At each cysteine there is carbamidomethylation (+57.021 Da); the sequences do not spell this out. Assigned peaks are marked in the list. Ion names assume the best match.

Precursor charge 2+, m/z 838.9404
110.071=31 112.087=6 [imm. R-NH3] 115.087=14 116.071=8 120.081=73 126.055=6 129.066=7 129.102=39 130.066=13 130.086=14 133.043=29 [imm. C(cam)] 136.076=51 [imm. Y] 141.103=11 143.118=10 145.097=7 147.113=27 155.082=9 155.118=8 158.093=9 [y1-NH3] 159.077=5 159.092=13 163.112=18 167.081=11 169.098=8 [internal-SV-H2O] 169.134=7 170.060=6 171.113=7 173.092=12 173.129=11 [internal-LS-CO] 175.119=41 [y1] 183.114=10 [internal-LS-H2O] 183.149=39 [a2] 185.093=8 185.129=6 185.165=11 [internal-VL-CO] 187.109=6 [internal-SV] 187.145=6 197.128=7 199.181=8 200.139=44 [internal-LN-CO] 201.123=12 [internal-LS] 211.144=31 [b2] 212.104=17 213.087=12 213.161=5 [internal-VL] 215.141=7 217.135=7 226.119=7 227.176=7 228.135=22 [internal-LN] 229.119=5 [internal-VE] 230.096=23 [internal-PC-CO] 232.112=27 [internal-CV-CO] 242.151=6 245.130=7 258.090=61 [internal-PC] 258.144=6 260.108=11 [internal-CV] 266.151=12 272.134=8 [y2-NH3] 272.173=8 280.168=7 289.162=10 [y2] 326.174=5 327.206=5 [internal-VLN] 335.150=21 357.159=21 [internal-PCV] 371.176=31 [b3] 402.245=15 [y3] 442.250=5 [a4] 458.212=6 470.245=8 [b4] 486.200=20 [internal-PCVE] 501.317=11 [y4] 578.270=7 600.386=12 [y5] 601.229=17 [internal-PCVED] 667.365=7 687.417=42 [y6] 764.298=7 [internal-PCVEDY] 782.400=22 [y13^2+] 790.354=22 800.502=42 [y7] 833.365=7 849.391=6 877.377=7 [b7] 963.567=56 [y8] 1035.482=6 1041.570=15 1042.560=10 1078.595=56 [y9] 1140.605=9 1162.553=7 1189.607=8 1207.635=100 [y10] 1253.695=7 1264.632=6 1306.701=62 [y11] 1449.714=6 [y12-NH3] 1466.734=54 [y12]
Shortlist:
  LPCVEDYLSVVLNR, almost certain, 99%
Modifications: only the fixed ones
Explained intensity: 63%
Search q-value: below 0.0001
From protein: Albumin (ALB, P49065)
Observed mass: 1675.866 Da

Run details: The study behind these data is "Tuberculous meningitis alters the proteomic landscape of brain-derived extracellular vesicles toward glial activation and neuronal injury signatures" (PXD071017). This one is from Oryctolagus cuniculus. Proteins were subjected to digestion with trypsin. Data acquired on Orbitrap Exploris 240.